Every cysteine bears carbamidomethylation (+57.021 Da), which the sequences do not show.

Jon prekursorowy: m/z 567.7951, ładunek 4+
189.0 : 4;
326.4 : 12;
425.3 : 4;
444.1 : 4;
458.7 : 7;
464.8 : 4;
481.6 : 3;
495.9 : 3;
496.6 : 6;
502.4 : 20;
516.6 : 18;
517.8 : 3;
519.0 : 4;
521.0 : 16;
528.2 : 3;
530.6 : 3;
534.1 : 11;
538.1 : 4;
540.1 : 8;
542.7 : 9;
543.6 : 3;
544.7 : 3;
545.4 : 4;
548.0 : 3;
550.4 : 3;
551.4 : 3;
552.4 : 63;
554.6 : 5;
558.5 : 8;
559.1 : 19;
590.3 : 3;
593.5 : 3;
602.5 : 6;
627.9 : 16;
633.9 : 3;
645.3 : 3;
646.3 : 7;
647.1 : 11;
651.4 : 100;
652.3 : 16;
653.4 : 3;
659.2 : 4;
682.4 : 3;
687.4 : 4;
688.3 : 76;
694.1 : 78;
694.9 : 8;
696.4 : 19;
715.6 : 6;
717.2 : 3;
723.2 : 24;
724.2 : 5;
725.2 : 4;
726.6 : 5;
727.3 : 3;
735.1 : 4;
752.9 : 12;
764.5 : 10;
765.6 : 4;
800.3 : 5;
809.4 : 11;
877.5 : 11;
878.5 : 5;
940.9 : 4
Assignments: 425.3 (y3 +HLR) | 651.4 (y5 +PE) | 326.4 (y5++) | 764.5 (y6 +I) | 877.5 (y7 +I) | 627.9 (y15+++) | 694.1 (y17+++ +QA) | 723.2 (y18+++ +S) | 189.0 (b2 +TS) | 647.1 (b11++) | 696.4 (b12++ +V) | 752.9 (b13++ +I) | 502.4 (b13+++) | 809.4 (b14++ +I) | 652.3 (y5 isotope) | 765.6 (y6 isotope) | 878.5 (y7 isotope)
Suggested sequence: TSQACIHEVEHVIIPEHLR (99%)
Calculated monoisotopic mass: 2267.1481 Da | Precursor error: +1.4 ppm | Measured neutral mass: 2267.151 Da | Residues the ladder does not order: Q3-A4, C5-H11, P15-E16, H17-R19

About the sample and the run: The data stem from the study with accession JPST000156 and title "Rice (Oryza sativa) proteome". Organism: Oryza sativa. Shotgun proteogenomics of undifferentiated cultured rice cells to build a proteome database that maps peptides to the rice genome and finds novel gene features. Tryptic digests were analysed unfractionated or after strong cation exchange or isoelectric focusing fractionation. Experimental condition: material: undifferentiated cultured cells; extract: tryptic digest; fraction: IEF fraction 4. Proteins were digested with trypsin. The instrument in this experiment was LTQ Orbitrap. Fragment m/z values are accurate only to about 0.5.